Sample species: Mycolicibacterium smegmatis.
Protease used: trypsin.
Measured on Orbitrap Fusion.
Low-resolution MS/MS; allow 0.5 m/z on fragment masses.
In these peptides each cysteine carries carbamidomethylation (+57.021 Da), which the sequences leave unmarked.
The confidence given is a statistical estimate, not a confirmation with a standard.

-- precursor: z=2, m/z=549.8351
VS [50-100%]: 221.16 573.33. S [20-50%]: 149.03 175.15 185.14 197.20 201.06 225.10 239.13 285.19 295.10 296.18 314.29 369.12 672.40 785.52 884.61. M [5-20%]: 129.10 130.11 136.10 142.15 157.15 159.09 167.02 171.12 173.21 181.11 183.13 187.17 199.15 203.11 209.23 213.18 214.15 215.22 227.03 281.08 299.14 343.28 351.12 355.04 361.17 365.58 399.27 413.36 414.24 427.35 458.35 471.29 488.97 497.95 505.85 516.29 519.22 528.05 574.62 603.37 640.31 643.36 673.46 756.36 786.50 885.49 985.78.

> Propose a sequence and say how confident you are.
ITVLVGGVGGAR
Estimated confidence: 0.99

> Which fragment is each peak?
157.15 (y1-H2O), 175.15 (y1), 187.17 (a2), 197.20 (b2-H2O), 215.22 (b2), 285.19 (y3-H2O), 296.18 (b3-H2O), 314.29 (b3), 399.27 (a4), 427.35 (b4), 516.29 (y6), 573.33 (y7), 640.31 (b7), 672.40 (y8), 673.46 (y8 isotope), 785.52 (y9), 786.50 (y9 isotope), 884.61 (y10), 885.49 (y10 isotope)

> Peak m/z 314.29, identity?
What appears at m/z 314.29 is b3, namely the first 3 residues (ITV), charge 1+.